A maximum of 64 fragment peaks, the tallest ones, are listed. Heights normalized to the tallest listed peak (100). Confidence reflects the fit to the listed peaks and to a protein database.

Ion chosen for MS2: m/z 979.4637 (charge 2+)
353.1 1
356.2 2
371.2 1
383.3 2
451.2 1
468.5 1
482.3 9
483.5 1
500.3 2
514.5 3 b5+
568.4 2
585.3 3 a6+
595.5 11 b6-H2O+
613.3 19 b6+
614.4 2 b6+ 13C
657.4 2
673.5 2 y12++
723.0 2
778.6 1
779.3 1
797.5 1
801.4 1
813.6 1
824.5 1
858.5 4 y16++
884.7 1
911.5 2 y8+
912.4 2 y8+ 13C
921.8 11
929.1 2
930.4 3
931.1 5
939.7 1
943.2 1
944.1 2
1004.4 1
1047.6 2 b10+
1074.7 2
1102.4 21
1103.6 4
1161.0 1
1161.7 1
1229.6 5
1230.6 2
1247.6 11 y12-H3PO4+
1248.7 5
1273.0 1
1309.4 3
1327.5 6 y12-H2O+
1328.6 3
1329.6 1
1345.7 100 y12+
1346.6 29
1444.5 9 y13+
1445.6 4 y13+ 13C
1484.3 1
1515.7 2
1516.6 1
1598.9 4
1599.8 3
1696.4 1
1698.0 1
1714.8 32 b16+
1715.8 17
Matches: {"LELSAVPSSYSS(+79.97)GQLDPK": "likely", "LELSAVPSSYS(+79.97)SGQLDPK": "unlikely"}

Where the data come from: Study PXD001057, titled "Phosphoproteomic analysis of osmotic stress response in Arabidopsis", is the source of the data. Organism of origin: Arabidopsis thaliana. Sample conditions: strain: Columbia-0; genotype: wild type; time: 10 d growth, 5 min treatment; medium: modified Murashige and Skoog liquid medium with 1% sucrose; extract: soluble fraction, phosphopeptides enriched by TiO2; fraction: SCX fraction 4. Recorded on LTQ Orbitrap. The fragment scans are low resolution (about ±0.5 m/z).